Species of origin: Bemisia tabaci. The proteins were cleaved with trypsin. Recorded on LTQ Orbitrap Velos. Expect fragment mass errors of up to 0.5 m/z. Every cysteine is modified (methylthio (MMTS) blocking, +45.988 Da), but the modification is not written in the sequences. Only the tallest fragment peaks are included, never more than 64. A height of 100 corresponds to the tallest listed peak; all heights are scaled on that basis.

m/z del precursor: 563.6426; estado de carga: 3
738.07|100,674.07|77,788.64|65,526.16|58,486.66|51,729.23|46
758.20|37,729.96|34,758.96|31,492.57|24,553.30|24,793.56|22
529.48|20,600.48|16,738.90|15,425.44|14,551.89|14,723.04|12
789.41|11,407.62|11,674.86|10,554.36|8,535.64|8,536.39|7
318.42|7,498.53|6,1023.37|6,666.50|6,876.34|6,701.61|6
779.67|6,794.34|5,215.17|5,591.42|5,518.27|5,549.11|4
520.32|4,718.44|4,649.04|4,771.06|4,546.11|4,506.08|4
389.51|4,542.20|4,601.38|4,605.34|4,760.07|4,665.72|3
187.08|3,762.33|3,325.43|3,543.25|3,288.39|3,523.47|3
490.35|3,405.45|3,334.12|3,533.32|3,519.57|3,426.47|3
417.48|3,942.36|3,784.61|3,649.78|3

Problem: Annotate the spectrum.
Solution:
288.39	y2 +IR
425.44	y3 +H
553.30	y4 +Q
666.50	y5 +L
407.62	y6++ +F
535.64	y8++ +KE
600.48	y9++ +E
674.07	y10++ +F
738.07	y11++ +Q
492.57	y11+++
788.64	y12++ +T
526.16	y12+++
215.17	b2 +IT
490.35	b4 +QF
876.34	b7 +EKE
1023.37	b8 +F
701.61	b11++ +LQH
758.20	b12++ +I
187.08	a2
426.47	y3 isotope
554.36	y4 isotope

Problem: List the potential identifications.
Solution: ITQFEKEFLQHIR
Certainty: 0.99

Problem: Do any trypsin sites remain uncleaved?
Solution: No cut occurred after K6, so the count is 1.

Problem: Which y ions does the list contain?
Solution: y2, y3, y4, y5, y6, y8, y9, y10, y11 and y12.

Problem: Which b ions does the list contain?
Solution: b2, b4, b7, b8, b11 and b12.

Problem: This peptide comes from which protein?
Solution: ATP synthase subunit alpha (BEMITA_LOCUS592, A0A9N9ZZH8), residues 502 to 514.